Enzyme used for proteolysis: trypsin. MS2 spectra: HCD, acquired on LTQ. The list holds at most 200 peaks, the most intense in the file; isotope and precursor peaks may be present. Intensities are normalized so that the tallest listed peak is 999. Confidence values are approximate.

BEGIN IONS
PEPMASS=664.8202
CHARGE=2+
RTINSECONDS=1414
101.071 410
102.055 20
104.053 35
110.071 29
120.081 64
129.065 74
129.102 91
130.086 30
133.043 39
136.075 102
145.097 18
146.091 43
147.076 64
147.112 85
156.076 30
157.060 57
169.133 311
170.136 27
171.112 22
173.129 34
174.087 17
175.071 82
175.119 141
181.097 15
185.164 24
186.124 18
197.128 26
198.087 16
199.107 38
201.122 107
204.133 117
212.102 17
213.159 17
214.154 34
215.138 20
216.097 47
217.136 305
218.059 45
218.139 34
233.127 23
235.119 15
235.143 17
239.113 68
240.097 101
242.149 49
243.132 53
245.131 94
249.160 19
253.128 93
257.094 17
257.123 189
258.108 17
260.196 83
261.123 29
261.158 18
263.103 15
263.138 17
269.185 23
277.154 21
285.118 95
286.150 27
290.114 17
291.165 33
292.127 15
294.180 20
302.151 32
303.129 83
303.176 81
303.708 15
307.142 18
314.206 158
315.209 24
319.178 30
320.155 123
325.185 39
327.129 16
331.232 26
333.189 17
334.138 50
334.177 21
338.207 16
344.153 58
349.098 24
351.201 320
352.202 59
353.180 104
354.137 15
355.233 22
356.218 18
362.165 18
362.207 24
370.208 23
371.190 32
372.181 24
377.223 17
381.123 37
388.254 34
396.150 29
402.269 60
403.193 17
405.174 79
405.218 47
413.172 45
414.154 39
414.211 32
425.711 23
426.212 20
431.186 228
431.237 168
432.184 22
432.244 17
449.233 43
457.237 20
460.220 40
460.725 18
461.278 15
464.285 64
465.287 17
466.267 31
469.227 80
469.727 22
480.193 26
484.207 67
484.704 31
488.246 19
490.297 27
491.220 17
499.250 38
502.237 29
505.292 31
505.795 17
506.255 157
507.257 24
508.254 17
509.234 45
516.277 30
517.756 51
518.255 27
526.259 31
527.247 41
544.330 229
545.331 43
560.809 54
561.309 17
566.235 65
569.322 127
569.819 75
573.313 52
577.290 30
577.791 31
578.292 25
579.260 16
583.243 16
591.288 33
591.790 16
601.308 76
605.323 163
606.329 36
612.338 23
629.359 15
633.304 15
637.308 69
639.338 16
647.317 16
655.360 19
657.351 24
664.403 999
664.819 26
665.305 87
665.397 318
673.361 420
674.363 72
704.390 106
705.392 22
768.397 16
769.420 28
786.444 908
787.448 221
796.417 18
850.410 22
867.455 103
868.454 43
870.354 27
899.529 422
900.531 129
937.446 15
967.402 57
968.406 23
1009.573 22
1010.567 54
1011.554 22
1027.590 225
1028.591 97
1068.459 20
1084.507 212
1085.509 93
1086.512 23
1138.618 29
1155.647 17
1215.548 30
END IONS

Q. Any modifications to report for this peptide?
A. Yes. To report: carbamidomethylation on C4.

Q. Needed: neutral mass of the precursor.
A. It is 1327.626 Da, since (m/z − 1.00728) × 2 gives that value.

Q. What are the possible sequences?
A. LMGC(cam)YVVGSAGSK, 0.98

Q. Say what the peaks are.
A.
y1	147.112
y3	291.165
y5	449.233
y6	506.255
y7	605.323
y8	704.390
y9	867.455
y11	1084.507
y12	1215.548
b2	245.131
b3	302.151
y1-H2O	129.102
y1-NH3	130.086
y6-H2O	488.246
a2	217.136
precursor^2+	664.819
imm(M)	104.053
imm(C(cam))	133.043
imm(Y)	136.075
a2 iso1	218.139
y6 iso1	507.257
y7 iso1	606.329
y8 iso1	705.392
y9 iso1	868.454
y11 iso1	1085.509
y11 iso2	1086.512
Apparently also in the isolation window: SSQQILEIQQR (2+, m/z 665.36): b2 175.071, y1 175.119, b3 303.129, y2 303.176, b4 431.186, y3 431.237, b6 657.351, y5 673.361, y6 786.444, y7 899.529, y8 1027.590, y9 1155.647